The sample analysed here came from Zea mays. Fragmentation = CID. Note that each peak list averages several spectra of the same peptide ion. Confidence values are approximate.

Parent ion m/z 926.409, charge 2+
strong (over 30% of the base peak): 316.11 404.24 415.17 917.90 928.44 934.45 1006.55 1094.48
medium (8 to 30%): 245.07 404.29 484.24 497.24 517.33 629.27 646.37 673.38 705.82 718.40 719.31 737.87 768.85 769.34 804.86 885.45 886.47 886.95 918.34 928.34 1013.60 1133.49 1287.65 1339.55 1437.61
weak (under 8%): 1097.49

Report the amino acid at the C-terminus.
That is lysine (K).

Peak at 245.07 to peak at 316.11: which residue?
The gap amounts to 71.04; the matching residue is alanine (A) at residue mass 71.04.

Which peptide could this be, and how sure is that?
DEAVVDEC(+57.02)C(+57.02)QEIGVTK 99%

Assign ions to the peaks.
b3 at 316.11, b4 at 415.17, y8 at 934.45, y4 at 404.24, precursor-NH3++ at 917.90, y9 at 1094.48, b6 at 629.27, y5 at 517.33, b2 at 245.07, y6 at 646.37, y12++ at 719.31, b8 at 918.34, y12 at 1437.61, y13++ at 768.85

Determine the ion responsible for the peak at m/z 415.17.
At m/z 415.17 the ion is b4, which denotes the first 4 residues (DEAV), charge 1+.

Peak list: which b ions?
b2, b3, b4, b6 and b8.